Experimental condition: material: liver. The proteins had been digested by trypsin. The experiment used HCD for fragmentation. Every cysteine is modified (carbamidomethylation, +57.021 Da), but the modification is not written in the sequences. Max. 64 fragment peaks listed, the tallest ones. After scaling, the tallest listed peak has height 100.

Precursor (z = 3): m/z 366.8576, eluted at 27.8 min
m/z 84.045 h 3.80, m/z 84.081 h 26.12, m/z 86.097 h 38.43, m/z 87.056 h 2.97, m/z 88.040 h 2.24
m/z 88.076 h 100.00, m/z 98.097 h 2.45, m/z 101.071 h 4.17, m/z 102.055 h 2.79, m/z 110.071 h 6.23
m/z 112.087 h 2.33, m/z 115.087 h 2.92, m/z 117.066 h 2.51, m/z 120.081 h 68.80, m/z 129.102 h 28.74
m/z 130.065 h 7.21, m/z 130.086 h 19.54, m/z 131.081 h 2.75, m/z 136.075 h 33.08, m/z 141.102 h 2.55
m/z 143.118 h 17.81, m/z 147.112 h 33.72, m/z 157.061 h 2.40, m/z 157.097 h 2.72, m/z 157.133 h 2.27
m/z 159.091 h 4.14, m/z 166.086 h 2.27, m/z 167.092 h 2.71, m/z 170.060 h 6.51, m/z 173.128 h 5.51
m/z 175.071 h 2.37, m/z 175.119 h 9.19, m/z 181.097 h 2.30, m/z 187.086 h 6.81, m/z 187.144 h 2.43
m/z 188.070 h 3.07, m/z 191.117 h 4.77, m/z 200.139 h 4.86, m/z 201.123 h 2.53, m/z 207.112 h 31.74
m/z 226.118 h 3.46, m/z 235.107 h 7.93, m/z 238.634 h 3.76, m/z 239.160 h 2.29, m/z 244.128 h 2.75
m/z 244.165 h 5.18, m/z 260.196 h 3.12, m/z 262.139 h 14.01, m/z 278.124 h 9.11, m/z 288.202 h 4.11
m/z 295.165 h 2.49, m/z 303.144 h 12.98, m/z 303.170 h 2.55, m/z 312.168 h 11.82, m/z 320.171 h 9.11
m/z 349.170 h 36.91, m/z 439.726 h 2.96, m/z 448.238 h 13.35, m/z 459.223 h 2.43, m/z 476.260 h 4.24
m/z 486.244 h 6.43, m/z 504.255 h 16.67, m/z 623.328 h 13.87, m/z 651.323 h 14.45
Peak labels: 147.11 = y1; 262.14 = y2; 349.17 = y3; 448.24 = y4; 320.17 = b2; 504.26 = b4; 651.32 = b5; 129.10 = y1-18; 130.09 = y1-17; 244.13 = y2-18; 166.09 = y3-18(2+); 303.14 = b2-17; 486.24 = b4-18; 476.26 = a4; 623.33 = a5; 84.08 = K-17 immonium; 88.04 = D immonium; 112.09 = R-17 immonium; 120.08 = F immonium; 136.08 = Y immonium
Likeliest peptide: YRPSFVSDK
Confidence: 99%
Lower-ranked matches: none in contention
Explained intensity: 51%
Residues the ladder does not order: Y1-R2, P3-S4